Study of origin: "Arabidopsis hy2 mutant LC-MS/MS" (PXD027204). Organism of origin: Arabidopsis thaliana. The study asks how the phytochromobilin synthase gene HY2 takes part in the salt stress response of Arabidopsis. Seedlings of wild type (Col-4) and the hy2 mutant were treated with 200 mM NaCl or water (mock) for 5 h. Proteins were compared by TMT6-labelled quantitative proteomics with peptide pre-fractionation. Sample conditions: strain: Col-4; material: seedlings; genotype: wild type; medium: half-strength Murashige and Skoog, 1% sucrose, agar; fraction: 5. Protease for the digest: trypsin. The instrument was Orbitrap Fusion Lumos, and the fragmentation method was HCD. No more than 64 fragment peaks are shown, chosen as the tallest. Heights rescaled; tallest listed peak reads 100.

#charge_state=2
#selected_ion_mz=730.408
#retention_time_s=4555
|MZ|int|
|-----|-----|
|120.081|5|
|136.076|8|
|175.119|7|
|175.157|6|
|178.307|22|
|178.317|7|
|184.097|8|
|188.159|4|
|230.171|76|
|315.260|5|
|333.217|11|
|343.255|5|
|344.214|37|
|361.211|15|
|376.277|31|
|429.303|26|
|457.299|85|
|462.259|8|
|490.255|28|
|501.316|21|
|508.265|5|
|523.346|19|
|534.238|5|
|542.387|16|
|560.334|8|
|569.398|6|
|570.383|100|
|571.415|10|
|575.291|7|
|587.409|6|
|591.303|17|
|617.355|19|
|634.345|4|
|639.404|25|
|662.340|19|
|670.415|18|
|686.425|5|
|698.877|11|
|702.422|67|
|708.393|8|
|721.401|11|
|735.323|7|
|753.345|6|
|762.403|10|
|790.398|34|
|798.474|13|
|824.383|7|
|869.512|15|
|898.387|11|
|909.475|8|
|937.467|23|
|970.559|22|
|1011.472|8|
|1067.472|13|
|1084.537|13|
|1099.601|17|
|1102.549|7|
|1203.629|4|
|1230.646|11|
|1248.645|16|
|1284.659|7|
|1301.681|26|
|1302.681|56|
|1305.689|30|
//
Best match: (tmt)-METAQFFK(tmt)
Conf.: high, 99%
Explained intensity: 36%; Backbone bonds with an ion: 7 of 7; Observed mass: 1458.801 Da
Annotated peaks: y1 +K(tmt) at 376.277, y2 +F at 523.346, y3 +F at 670.415, y4 +Q at 798.474, y5 +A at 869.512, y6 +T at 970.559, y7 +E at 1099.601, b1 +(tmt)-M at 361.211, b2 +E at 490.255, b3 +T at 591.303, b4 +A at 662.340, b5 +Q at 790.398, b6 +F at 937.467, b7 +F at 1084.537, a1 at 333.217, a2 at 462.259, a4 at 634.345, a5 at 762.403, a6 at 909.475, prec-H2O^2 at 721.401, imm F at 120.081, tag ion at 230.171